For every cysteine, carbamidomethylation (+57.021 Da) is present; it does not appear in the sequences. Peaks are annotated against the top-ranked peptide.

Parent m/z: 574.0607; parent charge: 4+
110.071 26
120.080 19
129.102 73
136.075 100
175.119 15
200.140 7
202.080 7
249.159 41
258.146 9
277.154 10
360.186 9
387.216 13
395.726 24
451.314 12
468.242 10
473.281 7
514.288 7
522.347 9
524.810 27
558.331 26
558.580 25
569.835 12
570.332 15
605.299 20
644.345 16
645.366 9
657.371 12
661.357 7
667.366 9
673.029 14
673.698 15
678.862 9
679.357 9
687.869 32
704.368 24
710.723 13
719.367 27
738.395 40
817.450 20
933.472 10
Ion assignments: 110.071 imm(H); 129.102 y1-H2O; 136.075 imm(Y); 202.080 int SN; 249.159 a2; 277.154 b2; 360.186 b6²⁺; 468.242 y4; 473.281 y8²⁺; 605.299 y5; 644.345 y11²⁺; 673.029 y18³⁺; 678.862 y12-H2O²⁺; 679.357 y12-NH3²⁺; 687.869 y12²⁺; 704.368 y6; 710.723 y19³⁺; 719.367 b6; 738.395 y13²⁺; 817.450 y7
Putative peptide: YLKEQGVTSNLDKIVHTGYK
How sure: 99%
Close rivals: none
Modifications: none
Matched intensity: 64%
Bond coverage: 11 of 19
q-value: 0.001
Measured neutral mass: 2292.214 Da
Order taken from the database: K3-G6, N10-D12, T17-K20

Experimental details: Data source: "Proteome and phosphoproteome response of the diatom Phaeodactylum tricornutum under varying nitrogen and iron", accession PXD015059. Recorded for this sample: organism: Phaeodactylum tricornutum; material: cells. Proteins were cut into peptides with trypsin. Spectra from LTQ Orbitrap Velos.